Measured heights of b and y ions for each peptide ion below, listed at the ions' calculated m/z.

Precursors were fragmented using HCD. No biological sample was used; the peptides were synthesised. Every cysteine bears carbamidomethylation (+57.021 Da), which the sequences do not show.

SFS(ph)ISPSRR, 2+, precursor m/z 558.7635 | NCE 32
175.119 100 y1
235.108 19 b2
258.156 21 y4^2+
301.672 80 y5^2+
358.214 94 y6^2+
441.713 22 y7^2+
515.305 55 y4
602.337 79 y5
715.421 33 y6

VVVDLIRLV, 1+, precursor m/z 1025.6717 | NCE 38
199.144 73 b2
231.170 7 y2
298.213 12 b3
387.271 14 y3
413.239 68 b4
500.355 7 y4
526.324 29 b5
613.440 100 y5
639.408 5 b6
728.466 6 y6
795.509 30 b7
908.593 3 b8
926.603 56 y8

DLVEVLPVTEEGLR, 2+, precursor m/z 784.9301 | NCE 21
229.118 17 b2
328.187 17 b3
345.224 1 y3
450.743 2 y8^2+
457.229 25 b4
474.267 1 y4
507.285 1 y9^2+
556.298 45 b5
603.310 2 y5
621.340 3 y11^2+
669.382 36 b6
670.875 6 y12^2+
704.357 3 y6
803.426 1 y7
900.479 100 y8
1013.563 32 y9
1112.631 12 y10
1241.674 13 y11

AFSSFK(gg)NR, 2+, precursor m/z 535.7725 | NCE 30
175.119 9 y1
219.113 30 b2
289.162 9 y2
306.145 5 b3
339.688 5 y4^2+
383.204 5 y5^2+
426.720 8 y6^2+
500.254 5 y7^2+
531.300 26 y3
678.368 31 y4
765.400 37 y5
852.432 100 y6

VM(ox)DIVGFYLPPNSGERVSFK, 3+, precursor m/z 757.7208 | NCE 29
147.113 6 y1
247.111 16 b2
294.181 2 y2
362.138 30 b3
381.213 2 y3
475.222 19 b4
560.791 6 y10^2+
574.291 4 b5
609.317 100 y11^2+
631.312 2 b6
636.383 1 y5
665.859 9 y12^2+
747.391 6 y13^2+
778.380 5 b7
820.925 6 y14^2+
822.447 2 y7
849.436 28 y15^2+
898.970 18 y16^2+
909.479 2 y8
941.444 4 b8
955.512 5 y17^2+
1013.026 13 y18^2+
1023.522 3 y9
1054.528 1 b9
1120.575 14 y10
1217.627 57 y11
1330.711 4 y12
1493.775 2 y13

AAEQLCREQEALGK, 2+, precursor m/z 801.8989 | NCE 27
143.081 8 b2
147.113 21 y1
204.134 100 y2
272.124 6 b3
317.218 47 y3
388.255 41 y4
400.183 9 b4
513.267 8 b5
517.298 12 y5
543.753 14 b9^2+
602.311 3 y10^2+
608.275 68 b10^2+
643.793 55 b11^2+
645.357 9 y6
666.340 32 y11^2+
700.335 8 b12^2+
728.846 6 b13^2+
730.862 27 y12^2+
766.380 11 y13^2+
774.399 3 y7
829.398 9 b7
930.500 9 y8
958.441 18 b8
1086.500 15 b9
1090.531 20 y9
1203.615 12 y10
1215.542 47 b10
1286.579 63 b11
1331.674 5 y11
1399.663 93 b12
1456.685 33 b13

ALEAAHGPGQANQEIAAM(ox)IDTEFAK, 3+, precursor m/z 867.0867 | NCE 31
147.113 38 y1
183.113 8 y3^2+
185.128 78 b2
218.150 21 y2
297.156 10 b6^2+
314.171 27 b3
365.218 48 y3
385.208 16 b4
466.733 18 b10^2+
494.261 21 y4
502.251 16 b11^2+
521.250 8 y9^2+
559.273 24 b12^2+
593.304 33 b6
595.309 59 y5
613.310 11 y11^2+
623.302 68 b13^2+
650.326 43 b7
687.823 59 b14^2+
710.336 61 y6
747.378 6 b8
804.400 25 b9
823.420 67 y7
932.458 77 b10
970.455 38 y8
1003.496 61 b11
1041.492 61 y9
1112.529 100 y10
1117.538 40 b12
1143.545 18 y22^2+
1225.613 38 y11
1245.597 13 b13
1354.656 14 y12
1374.640 40 b14